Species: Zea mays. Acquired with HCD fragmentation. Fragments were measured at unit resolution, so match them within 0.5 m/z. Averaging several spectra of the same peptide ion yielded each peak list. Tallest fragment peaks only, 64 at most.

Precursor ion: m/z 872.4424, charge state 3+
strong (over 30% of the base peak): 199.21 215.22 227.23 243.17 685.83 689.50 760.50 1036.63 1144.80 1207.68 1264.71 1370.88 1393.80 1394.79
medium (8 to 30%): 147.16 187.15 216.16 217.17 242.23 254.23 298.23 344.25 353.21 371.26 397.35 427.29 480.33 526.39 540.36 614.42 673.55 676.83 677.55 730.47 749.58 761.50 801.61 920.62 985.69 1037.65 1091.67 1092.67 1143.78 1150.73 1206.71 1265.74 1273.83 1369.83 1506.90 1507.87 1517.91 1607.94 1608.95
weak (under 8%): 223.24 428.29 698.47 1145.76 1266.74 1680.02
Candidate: ELTTLYESATIEDLYLAYEHLK
Match confidence: very strong, 99%
PTMs: none
Elemental formula: C120H183N25O40
Theoretical neutral mass: 2614.3054 Da
Bond coverage: 13 of 21
Stretches of unproven order: E1-L2, L5-A9, D13-L14, Y15-L16, H20-L21
Fragment matches:
y1: 147.16
y3++: 199.21
a2: 215.22
b4++: 223.24
y2-H2O: 242.23
b2: 243.17
b3: 344.25
y3: 397.35
b4-H2O: 427.29
b4-H2O 13C: 428.29
y4: 526.39
b5-H2O: 540.36
b12++: 676.83
y5: 689.50
y6: 760.50
y6 13C: 761.50
y8: 1036.63
y8 13C: 1037.65
b10-H2O: 1091.67
y10: 1264.71
y10 13C: 1265.74
y11: 1393.80
y11 13C: 1394.79
y12: 1506.90
y12 13C: 1507.87
y13: 1607.94
y13 13C: 1608.95